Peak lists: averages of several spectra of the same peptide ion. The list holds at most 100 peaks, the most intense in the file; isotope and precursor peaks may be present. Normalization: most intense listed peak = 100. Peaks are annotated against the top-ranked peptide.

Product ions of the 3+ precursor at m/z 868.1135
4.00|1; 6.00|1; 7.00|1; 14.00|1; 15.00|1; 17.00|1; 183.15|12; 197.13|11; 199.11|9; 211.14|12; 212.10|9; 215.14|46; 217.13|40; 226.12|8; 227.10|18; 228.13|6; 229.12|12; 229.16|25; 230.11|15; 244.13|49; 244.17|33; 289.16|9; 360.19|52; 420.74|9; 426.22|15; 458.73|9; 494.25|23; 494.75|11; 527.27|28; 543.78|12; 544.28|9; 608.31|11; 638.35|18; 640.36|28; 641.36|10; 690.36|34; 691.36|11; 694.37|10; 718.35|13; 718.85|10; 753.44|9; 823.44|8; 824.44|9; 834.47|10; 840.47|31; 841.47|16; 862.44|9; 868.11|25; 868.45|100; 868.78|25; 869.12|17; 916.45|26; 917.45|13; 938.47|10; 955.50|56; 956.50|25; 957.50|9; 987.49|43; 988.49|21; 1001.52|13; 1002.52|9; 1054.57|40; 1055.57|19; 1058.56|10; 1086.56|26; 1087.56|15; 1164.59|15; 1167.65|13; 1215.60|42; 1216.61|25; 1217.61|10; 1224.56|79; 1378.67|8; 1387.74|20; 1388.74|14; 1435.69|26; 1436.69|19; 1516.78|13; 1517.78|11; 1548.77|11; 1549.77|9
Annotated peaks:
197.13  LT-H2O internal
199.11  PE-CO internal
215.14  LT internal
227.10  PE internal
229.12  VE internal
289.16  y2
420.74  y7^2+
426.22  y3
458.73  b8^2+
494.25  b9^2+
494.75  b9^2+ isotope
527.27  y4
543.78  b10^2+
544.28  b10^2+ isotope
608.31  b11^2+
640.36  y5
641.36  y5 isotope
690.36  b6
691.36  b6 isotope
694.37  y12^2+
718.35  b13^2+
718.85  b13^2+ isotope
753.44  y6
823.44  y7-NH3
840.47  y7
841.47  y7 isotope
862.44  parent-NH3^3+
868.11  parent^3+
916.45  b8
917.45  b8 isotope
938.47  y8-NH3
955.50  y8
956.50  y8 isotope
957.50  y8 2nd isotope
987.49  b9
988.49  b9 isotope
1054.57  y9
1055.57  y9 isotope
1058.56  a10
1086.56  b10
1087.56  b10 isotope
1167.65  y10
1215.60  b11
1216.61  b11 isotope
1217.61  b11 2nd isotope
1378.67  b12
1387.74  y12
1388.74  y12 isotope
1435.69  b13
1436.69  b13 isotope
1516.78  y13
1517.78  y13 isotope
1548.77  b14
1549.77  b14 isotope
Proposed sequence: DRFLSAPEAVEYGLVDSILTHRN
Reliability: 99%
PTMs: none; Organism: Escherichia coli; Stretches of unproven order: D1-A6, P7-E8, R22-N23

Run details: The analysed material came from Escherichia coli. Dissociation method: HCD.